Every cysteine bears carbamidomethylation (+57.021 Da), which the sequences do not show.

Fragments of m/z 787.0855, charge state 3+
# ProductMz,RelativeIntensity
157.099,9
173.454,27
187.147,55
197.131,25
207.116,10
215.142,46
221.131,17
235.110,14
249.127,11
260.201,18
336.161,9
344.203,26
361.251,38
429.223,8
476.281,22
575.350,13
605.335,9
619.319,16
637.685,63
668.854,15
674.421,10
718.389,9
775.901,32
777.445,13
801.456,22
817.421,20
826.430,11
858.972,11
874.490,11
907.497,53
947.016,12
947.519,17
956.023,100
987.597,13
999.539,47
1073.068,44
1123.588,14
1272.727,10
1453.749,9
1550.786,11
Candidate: ITFSPPDITDREIAEVVDTLK
Estimated confidence: 0.99
Next best: none close
Mods: none | Formula: C105H171N25O36 | Explained intensity: 72% | Cleavages seen: 14 of 20 | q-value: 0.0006 | Species: Fusobacterium nucleatum | Measured neutral mass: 2358.235 Da | Order taken from the database: I8-D10, R11-E12, I13-E15, L20-K21
Ion assignments: [(260.201, "y2 +LK"), (361.251, "y3 +T"), (476.281, "y4 +D"), (575.350, "y5 +V"), (674.421, "y6 +V"), (987.597, "y9 +IAE"), (1272.727, "y11 +RE"), (801.456, "y14^2 +ITD"), (858.972, "y15^2 +D"), (907.497, "y16^2 +P"), (956.023, "y17^2 +P"), (999.539, "y18^2 +S"), (1073.068, "y19^2 +F"), (1123.588, "y20^2 +T"), (215.142, "b2 +IT"), (947.016, "y17-H2O^2"), (947.519, "y17-NH3^2"), (197.131, "b2-H2O"), (344.203, "b3-H2O"), (187.147, "a2"), (207.116, "internal FS-CO"), (221.131, "internal TF-CO"), (235.110, "internal FS"), (249.127, "internal TF"), (336.161, "internal TFS"), (429.223, "internal FSPP")]

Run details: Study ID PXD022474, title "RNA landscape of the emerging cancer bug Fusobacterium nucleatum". The sample under study is from Fusobacterium nucleatum subsp. nucleatum ATCC 23726. Sample details: strain: ATCC 23726. The protease used was trypsin. Data were collected with HCD fragmentation on Orbitrap Fusion.